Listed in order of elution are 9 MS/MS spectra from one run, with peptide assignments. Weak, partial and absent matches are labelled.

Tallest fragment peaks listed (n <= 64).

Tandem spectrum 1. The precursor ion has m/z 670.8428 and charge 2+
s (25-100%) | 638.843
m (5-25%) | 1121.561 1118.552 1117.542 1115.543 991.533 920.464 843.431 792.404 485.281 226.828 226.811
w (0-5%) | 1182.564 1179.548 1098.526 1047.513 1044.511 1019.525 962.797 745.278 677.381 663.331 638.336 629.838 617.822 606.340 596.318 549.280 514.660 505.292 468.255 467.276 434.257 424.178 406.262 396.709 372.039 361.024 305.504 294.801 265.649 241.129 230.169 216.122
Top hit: [+304.2071]-EATADQVM[+15.9949]R
Estimated confidence: high
Mods: a TMTpro tag on the N-terminus and oxidation on M8
Precursor mass error: -1.2 ppm
Bonds covered: 7 of 8
Taxon: Bdellovibrio bacteriovorus
Measured neutral mass: 1339.671 Da
Peak annotations:
y4	549.280
b1	434.257
b2	505.292
b3	606.340
b4	677.381
b5	792.404
b6	920.464
b7	1019.525
y4-CH4SO	485.281
y8-CH4SO	843.431
a1	406.262
a7	991.533
precursor-CH4SO++	638.843

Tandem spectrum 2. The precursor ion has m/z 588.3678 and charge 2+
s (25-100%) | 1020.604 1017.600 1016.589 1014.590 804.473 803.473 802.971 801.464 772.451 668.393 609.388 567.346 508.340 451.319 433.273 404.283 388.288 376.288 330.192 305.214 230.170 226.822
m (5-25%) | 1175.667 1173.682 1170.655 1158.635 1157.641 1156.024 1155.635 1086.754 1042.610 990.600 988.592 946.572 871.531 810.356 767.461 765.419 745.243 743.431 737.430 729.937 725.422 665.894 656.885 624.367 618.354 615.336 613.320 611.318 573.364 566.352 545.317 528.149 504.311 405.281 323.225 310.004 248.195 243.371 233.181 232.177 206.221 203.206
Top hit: [+42.0106]-ILGLQTGK[+304.2071]
Estimated confidence: high
Mods: acetylation on the N-terminus and a TMTpro tag on K8
Precursor mass error: -3.0 ppm
Bonds covered: 3 of 7
Taxon: Bdellovibrio bacteriovorus
Measured neutral mass: 1174.721 Da
Peak annotations:
y1	451.319
y2	508.340
y3	609.388
b5	567.346
b6	668.393
b7	725.422
tag ion	305.214

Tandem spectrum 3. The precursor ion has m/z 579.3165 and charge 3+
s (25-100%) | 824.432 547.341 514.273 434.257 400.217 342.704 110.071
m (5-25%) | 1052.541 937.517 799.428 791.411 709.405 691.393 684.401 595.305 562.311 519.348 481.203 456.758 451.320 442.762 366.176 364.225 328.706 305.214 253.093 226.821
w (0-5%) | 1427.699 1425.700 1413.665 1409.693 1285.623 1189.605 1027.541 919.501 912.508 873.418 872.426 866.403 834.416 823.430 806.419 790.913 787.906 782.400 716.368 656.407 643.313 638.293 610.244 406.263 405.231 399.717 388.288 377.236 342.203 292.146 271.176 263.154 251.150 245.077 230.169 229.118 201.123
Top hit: [+304.2071]-EIHDLDEEK[+304.2071]
Estimated confidence: very high
Mods: a TMTpro tag on the N-terminus and a TMTpro tag on K9
Precursor mass error: -0.5 ppm
Bonds covered: 7 of 8
Taxon: Bdellovibrio bacteriovorus
Measured neutral mass: 1734.928 Da
Peak annotations:
y1	451.320
y3	709.405
y4	824.432
y5	937.517
y6	1052.541
y7	1189.605
y7++	595.305
b1	434.257
b2	547.341
b3	684.401
b3++	342.704
b4	799.428
b4++	400.217
b5	912.508
b5++	456.758
b6	1027.541
b6++	514.273
b8	1285.623
b8++	643.313
y3-H2O	691.393
y4-H2O	806.419
y5-H2O	919.501
a1	406.263
a2	519.348
a3	656.407
DL-CO internal	201.123
DL internal	229.118
DE internal	245.077
IH internal	251.150
HD internal	253.093
IHD internal	366.176
HDLD internal	481.203
imm. H	110.071
tag ion	305.214

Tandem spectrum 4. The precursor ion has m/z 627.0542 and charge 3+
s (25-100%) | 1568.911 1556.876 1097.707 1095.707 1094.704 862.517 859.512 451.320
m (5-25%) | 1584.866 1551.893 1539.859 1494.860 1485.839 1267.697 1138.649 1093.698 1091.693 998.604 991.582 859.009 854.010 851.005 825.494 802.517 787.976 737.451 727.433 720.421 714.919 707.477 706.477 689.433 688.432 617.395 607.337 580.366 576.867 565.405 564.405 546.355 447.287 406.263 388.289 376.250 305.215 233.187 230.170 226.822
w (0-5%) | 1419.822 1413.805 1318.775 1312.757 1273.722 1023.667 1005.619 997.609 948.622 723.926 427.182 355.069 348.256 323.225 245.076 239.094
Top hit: [+304.2071]-TSNIK[+304.2071]FEK[+304.2071]
Estimated confidence: high
Mods: a TMTpro tag on the N-terminus, a TMTpro tag on K5 and a TMTpro tag on K8
Precursor mass error: +0.6 ppm
Bonds covered: 6 of 7
Taxon: Bdellovibrio bacteriovorus
Measured neutral mass: 1878.141 Da
Peak annotations:
y1	451.320
y2	580.366
y3	727.433
y7++	737.451
b1	406.263
b3	607.337
b4	720.421
b5++	576.867
b7++	714.919
tag ion	305.215
Probable co-eluting peptide: [+304.2071]-AAVAAIK[+304.2071], charge 2, m/z 626.42; its peaks: b2 447.287, b3 546.355, y2 564.405, b4 617.395, b5 688.432, y4 706.477

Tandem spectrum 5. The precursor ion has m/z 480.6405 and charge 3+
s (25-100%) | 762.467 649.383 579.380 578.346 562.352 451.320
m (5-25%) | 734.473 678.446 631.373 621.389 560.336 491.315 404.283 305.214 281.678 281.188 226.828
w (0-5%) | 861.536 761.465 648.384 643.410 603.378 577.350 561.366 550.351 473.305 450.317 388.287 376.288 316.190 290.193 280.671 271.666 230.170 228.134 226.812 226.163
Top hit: [+304.2071]-VSSAIVQK[+304.2071]
Estimated confidence: very high
Mods: a TMTpro tag on the N-terminus and a TMTpro tag on K8
Precursor mass error: -0.5 ppm
Bonds covered: 7 of 7
Taxon: Bdellovibrio bacteriovorus
Measured neutral mass: 1438.900 Da
Peak annotations:
y1	451.320
y1++	226.163
y2	579.380
y2++	290.193
y3	678.446
b1	404.283
b2	491.315
b3	578.346
b4	649.383
b5	762.467
b6	861.536
y2-H2O	561.366
y2-NH3	562.352
y2-NH3++	281.678
b2-H2O	473.305
b3-H2O	560.336
b4-H2O	631.373
a1	376.288
a3	550.351
a4	621.389
a5	734.473
VQ internal	228.134
tag ion	305.214

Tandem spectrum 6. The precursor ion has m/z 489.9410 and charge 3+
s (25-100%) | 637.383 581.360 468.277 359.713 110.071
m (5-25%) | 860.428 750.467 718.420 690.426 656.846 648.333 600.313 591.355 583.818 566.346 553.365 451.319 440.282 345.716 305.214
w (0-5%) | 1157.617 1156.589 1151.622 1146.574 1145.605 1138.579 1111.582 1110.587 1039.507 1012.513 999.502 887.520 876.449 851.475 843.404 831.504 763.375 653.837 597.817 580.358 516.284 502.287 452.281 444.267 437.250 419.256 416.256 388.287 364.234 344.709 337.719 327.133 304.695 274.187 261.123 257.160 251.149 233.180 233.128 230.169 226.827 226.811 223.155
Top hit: [+304.2071]-FRPYYYVR
Estimated confidence: high
Mods: a TMTpro tag on the N-terminus
Precursor mass error: +1.1 ppm
Bonds covered: 6 of 7
Taxon: Bdellovibrio bacteriovorus
Measured neutral mass: 1466.801 Da
Peak annotations:
y2	274.187
y3	437.250
y4	600.313
y5	763.375
y6	860.428
b1	452.281
b2++	304.695
b5++	516.284
b6++	597.817
y2-NH3	257.160
y6-NH3	843.404
y7-NH3	999.502
b2-NH3	591.355
b3-NH3++	344.709
b4-NH3	851.475
tag ion	305.214
Probable co-eluting peptide: [+304.2071]-YLHLADK[+304.2071], charge 3, m/z 489.97; its peaks: y1 451.319, y2 566.346, b2 581.360, y3 637.383, b3 718.420, y4 750.467, b4 831.504, y5 887.520

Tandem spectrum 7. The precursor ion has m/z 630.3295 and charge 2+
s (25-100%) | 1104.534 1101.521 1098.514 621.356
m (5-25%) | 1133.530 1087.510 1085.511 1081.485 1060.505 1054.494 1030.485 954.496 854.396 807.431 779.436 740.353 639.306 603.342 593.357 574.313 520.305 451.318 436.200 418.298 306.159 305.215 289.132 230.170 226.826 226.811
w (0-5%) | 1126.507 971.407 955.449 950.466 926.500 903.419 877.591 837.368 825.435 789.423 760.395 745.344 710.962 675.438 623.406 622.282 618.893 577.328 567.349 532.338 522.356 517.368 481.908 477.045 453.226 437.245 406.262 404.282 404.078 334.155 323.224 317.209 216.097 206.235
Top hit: [+304.2071]-TNTWFMR
Estimated confidence: very high
Mods: a TMTpro tag on the N-terminus
Precursor mass error: -0.7 ppm
Bonds covered: 5 of 6
Taxon: Bdellovibrio bacteriovorus
Measured neutral mass: 1258.644 Da
Peak annotations:
y2	306.159
y3	453.226
y4	639.306
y5	740.353
y6	854.396
b1	406.262
b2	520.305
b3	621.356
b4	807.431
b5	954.496
y2-NH3	289.132
y3-NH3	436.200
y4-NH3	622.282
y6-NH3	837.368
b3-H2O	603.342
b4-H2O	789.423
a3	593.357
a4	779.436
a5	926.500
tag ion	305.215

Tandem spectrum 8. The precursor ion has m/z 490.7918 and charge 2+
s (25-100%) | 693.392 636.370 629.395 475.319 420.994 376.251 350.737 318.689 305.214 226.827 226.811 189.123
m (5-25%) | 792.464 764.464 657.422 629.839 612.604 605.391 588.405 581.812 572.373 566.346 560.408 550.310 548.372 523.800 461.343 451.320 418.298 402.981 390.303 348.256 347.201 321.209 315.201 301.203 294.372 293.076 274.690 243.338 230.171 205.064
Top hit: [+304.2071]-AIM[+15.9949]GVGL
Estimated confidence: low
Not ruled out: [+304.2071]-AIM[+15.9949]GVGI [low]
The sequence fits with Ile and with Leu.
Measured neutral mass: 979.569 Da
Peak annotations, assuming the first:
y2	189.123
b1	376.251
b3	636.370
b4	693.392
b5	792.464
b3-CH4SO	572.373
b4-CH4SO	629.395
a1	348.256
a2	461.343
a5	764.464
tag ion	305.214

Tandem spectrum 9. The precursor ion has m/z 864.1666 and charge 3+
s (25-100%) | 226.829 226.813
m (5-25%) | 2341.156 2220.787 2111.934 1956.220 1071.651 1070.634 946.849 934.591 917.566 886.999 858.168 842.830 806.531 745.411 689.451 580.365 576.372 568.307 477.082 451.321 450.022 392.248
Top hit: [+304.2071]-SIALQGNM[+15.9949]ATVIHQLIEK[+304.2071]
Estimated confidence: high
Mods: a TMTpro tag on the N-terminus, oxidation on M8 and a TMTpro tag on K18
Precursor mass error: -1.1 ppm
Bonds covered: 8 of 17
Taxon: Bdellovibrio bacteriovorus
Measured neutral mass: 2589.478 Da
Peak annotations:
y1	451.321
y2	580.365
y4	806.531
y5	934.591
y6	1071.651
b1	392.248
b3	576.372
b4	689.451
y5-NH3	917.566
precursor-H2O+++	858.168

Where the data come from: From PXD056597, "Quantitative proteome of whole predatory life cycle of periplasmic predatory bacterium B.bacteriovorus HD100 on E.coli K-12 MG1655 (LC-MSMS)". Sample origin: Bdellovibrio bacteriovorus HD100. Protein cleavage by trypsin. Instrument | Orbitrap Fusion Lumos.